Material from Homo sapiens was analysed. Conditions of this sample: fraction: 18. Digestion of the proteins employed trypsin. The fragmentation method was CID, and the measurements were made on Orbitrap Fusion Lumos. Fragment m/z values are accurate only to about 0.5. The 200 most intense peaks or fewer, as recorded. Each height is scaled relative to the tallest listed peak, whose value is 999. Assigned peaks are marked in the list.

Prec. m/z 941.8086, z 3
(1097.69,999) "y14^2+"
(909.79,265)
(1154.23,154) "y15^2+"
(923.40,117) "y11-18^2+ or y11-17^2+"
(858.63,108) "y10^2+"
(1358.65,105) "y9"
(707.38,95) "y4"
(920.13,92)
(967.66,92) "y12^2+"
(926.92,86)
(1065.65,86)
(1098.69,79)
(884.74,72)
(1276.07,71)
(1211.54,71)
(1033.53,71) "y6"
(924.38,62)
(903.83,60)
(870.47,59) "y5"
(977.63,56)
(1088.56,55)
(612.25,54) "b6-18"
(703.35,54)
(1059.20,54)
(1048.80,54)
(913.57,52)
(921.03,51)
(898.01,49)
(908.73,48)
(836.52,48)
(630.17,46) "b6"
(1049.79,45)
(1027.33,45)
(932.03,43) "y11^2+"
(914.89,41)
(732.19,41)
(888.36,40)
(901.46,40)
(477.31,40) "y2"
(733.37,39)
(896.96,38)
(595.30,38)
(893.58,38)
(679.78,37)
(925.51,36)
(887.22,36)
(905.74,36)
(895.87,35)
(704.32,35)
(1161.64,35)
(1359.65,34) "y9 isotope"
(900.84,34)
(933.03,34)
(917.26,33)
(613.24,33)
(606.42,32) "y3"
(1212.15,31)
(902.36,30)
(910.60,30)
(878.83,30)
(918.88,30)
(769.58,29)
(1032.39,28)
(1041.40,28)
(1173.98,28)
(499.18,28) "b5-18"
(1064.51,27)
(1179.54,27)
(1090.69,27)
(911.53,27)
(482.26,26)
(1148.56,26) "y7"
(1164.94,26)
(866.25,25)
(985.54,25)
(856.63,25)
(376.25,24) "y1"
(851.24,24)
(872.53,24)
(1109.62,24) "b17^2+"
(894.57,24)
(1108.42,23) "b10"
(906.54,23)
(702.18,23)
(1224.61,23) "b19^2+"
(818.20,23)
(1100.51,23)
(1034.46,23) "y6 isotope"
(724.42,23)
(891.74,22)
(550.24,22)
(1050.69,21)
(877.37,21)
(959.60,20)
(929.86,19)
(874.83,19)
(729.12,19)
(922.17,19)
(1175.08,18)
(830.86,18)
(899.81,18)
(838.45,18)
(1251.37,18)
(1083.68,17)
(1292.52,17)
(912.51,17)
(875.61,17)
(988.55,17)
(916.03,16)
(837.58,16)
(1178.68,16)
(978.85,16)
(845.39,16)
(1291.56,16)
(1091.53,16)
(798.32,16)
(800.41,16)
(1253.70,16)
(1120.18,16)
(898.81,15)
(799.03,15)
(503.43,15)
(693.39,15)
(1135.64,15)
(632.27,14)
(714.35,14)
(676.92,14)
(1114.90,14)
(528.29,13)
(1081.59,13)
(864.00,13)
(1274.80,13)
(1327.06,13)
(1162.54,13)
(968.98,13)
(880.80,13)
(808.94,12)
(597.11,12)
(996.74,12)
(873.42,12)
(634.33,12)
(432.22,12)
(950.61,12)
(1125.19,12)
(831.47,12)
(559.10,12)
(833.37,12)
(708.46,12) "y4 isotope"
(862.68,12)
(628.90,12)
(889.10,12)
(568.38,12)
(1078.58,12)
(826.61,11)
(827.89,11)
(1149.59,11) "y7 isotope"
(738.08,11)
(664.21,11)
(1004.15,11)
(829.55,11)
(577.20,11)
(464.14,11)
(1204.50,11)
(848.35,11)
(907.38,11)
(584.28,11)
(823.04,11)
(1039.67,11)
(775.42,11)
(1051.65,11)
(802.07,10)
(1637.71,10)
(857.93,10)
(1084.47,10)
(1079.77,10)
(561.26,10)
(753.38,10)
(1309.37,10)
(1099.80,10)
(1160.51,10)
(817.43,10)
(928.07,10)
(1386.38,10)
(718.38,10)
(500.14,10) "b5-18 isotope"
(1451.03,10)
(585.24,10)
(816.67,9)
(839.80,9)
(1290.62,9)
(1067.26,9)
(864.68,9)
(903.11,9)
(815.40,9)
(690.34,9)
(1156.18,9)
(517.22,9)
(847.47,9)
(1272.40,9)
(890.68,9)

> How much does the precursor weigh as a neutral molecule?
2822.404 Da, from (m/z − 1.00728) × 3.

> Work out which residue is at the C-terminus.
K, that is, lysine.

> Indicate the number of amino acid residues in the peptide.
Its length is 20 residues.

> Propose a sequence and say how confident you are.
- NGTEDLPYAM(ox)K(tmt)PIDYYTETK(tmt) | 0.98

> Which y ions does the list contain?
y1, y2, y3, y4, y5, y6, y7, y9, y10, y11, y12, y14 and y15.

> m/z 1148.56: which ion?
m/z 1148.56 corresponds to y7, i.e. the last 7 residues (DYYTETK), charge 1+.